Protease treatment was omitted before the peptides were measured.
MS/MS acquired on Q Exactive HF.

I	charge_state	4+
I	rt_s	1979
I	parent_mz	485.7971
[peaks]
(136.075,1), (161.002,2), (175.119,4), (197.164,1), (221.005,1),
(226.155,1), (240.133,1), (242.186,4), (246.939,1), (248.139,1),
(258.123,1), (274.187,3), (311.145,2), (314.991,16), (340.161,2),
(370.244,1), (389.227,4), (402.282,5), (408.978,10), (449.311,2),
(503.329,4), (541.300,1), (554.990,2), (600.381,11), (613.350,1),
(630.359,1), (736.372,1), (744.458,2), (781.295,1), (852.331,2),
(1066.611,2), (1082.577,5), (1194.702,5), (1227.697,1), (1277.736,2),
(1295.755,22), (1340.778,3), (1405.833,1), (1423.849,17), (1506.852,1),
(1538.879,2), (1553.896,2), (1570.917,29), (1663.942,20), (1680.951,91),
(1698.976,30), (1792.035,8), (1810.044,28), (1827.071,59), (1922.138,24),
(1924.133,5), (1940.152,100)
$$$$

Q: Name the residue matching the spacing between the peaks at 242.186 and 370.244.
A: They sit 128.058 apart, and that matches glutamine (Q) (residue mass 128.059).

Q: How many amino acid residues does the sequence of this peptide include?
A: 15 residues in total.

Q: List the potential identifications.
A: LKQFKTKRYFPTKVR (99%)

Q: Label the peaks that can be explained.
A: 136.075 immonium Y; 175.119 y1; 242.186 b2; 274.187 y2; 370.244 b3; 402.282 y3; 503.329 y4; 600.381 y5; 1066.611 y8; 1194.702 y9; 1277.736 y10-H2O; 1295.755 y10; 1340.778 b10; 1405.833 y11-H2O; 1423.849 y11; 1538.879 b12; 1553.896 y12-NH3; 1570.917 y12; 1680.951 y13-H2O; 1698.976 y13; 1810.044 y14-NH3; 1827.071 y14; 1940.152 p

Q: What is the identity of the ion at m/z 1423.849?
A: It is y11 at m/z 1423.849: the last 11 residues (KTKRYFPTKVR), charge 1+.

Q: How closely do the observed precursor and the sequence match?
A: The calculated m/z is 485.7953, so the error is +3.8 ppm.